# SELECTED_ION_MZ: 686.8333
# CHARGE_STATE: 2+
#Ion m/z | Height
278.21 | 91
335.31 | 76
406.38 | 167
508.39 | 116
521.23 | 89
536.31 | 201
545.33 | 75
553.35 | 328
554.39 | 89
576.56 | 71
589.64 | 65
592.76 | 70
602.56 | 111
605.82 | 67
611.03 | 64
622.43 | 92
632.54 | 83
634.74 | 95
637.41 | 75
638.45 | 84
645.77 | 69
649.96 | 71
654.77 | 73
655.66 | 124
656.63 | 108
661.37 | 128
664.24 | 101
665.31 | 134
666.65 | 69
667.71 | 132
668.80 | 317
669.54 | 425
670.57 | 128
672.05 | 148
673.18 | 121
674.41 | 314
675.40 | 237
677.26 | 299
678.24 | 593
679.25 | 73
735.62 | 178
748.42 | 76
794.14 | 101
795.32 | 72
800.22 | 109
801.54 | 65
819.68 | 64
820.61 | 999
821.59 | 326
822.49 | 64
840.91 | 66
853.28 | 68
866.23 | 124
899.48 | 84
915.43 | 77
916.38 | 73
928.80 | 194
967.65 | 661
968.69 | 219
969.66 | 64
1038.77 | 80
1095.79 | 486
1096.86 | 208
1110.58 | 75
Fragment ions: 622.43: y5 | 820.61: y7 | 967.65: y8 | 1038.77: y9 | 1095.79: y10 | 278.21: b2 | 335.31: b3 | 406.38: b4 | 553.35: b5 | 536.31: b5-NH3 | 632.54: b6-H2O | 678.24: precursor-H2O^2 | 554.39: b5 M+1 | 821.59: y7 M+1 | 968.69: y8 M+1 | 1096.86: y10 M+1
Top hit: NYGAFPTFEQAK
P(correct): 95%
PTMs: none
Molecular formula: C64H89N15O19
Monoisotopic mass: 1371.6459 Da
Precursor error: +4.5 ppm
Backbone bonds with an ion: 5 of 11
Measured neutral mass: 1371.652 Da
Order taken from the database: N1-Y2, P6-T7, F8-K12

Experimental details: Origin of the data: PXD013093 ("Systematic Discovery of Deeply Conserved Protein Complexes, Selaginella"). The sample analysed here came from Selaginella moellendorffii. Recorded for this sample: run type: fraction series; material: green tissue; extract: native protein extract, size exclusion chromatography; fraction: SEC fraction 04. Digested with trypsin. Instrument used: Orbitrap Fusion Lumos. Fragments were measured at unit resolution, so match them within 0.5 m/z.